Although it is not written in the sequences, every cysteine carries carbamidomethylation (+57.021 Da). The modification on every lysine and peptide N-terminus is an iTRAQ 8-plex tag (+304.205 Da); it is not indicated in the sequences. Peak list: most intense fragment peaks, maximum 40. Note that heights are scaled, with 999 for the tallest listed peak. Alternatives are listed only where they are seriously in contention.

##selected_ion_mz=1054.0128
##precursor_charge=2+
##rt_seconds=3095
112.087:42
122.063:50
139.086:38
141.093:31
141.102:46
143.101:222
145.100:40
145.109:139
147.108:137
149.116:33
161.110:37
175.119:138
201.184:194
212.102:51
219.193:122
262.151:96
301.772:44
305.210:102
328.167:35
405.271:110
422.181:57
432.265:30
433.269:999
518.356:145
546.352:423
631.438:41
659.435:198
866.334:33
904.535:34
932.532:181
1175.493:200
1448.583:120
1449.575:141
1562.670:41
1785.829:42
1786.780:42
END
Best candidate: QLISGEPNVSY[Phospho]ICSR
ID confidence: 90%
Close rivals: QLISGEPNVS[Phospho]YICSR (prob. 10%)
Mods: phosphorylation on Y11
Formula: C80[13C]7H144N24[15N]O31PS
Theoretical neutral mass: 2106.0124 Da
Precursor error: -0.6 ppm
Intensity explained: 69%
Protein: Putative glycogen synthase kinase-3 homolog (gskt, P83101)
Location: 183-197
Organism: Drosophila melanogaster
Order taken from the database: S4-E6, P7-I12
Explained peaks (first sequence): 175.119 -> y1 +R, 262.151 -> y2 +S, 422.181 -> y3 +C, 1175.493 -> y9, 1448.583 -> y12 +SGE, 433.269 -> b1 +Q, 546.352 -> b2 +L, 659.435 -> b3 +I, 932.532 -> b6 +SGE, 405.271 -> a1, 518.356 -> a2, 631.438 -> a3, 904.535 -> a6, 212.102 -> int. PN, 112.087 -> imm. R-NH3, 305.210 -> tag ion, 1449.575 -> y12 M+1

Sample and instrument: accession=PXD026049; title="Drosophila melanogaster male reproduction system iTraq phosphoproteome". Material from Drosophila melanogaster was analysed. Sample details: material: male reproductive system (testis, accessory gland, ejaculatory duct, ejaculatory bulb); extract: TiO2 phosphopeptide enrichment; mixed conditions: Wolbachia wMel-infected and uninfected males, 3 replicates each. The peptides result from digestion with trypsin. The measurements used Q Exactive HF as the mass spectrometer and HCD for fragmentation.